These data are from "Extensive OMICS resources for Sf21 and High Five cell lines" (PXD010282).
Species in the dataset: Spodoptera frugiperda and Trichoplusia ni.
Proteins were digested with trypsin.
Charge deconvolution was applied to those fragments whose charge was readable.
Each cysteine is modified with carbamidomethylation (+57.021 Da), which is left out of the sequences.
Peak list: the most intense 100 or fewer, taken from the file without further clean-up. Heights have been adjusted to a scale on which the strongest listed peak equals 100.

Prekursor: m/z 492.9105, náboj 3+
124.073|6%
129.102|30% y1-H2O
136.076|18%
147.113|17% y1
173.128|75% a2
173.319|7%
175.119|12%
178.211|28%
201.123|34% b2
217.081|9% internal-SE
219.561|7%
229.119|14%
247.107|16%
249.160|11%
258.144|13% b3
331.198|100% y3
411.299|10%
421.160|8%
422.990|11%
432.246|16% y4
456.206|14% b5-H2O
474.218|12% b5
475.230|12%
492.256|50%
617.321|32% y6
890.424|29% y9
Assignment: SLGSEISDANATPSK
Assignment confidence: 99%
PTMs: none; Molecular formula: C60H101N17O26; Monoisotopic mass: 1475.7104 Da; Matched intensity: 65%; Backbone bonds with an ion: 8 of 14; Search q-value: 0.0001; Source protein: E3 SUMO-protein ligase RanBP2-like (LOC113492734, A0A7E5VD10); Protein's organism: Trichoplusia ni; Stretches of unproven order: S1-L2, S4-E5, S7-A9, N10-A11, P13-S14